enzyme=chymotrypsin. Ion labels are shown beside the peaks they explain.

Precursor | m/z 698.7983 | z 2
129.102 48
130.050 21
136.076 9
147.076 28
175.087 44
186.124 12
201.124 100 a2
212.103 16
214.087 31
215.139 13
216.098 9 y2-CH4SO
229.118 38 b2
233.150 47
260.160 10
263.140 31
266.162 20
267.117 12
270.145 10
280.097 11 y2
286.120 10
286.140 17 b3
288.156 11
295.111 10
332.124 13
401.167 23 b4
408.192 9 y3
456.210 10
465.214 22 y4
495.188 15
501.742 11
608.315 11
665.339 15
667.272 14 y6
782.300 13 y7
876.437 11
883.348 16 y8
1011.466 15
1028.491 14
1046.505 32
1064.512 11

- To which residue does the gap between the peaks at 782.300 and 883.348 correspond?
  The spacing of 101.048 matches threonine (T), whose residue mass is 101.048.

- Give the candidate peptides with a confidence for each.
  DLGDLTDSDGKNM[Oxidation]
Confidence: very high, 99%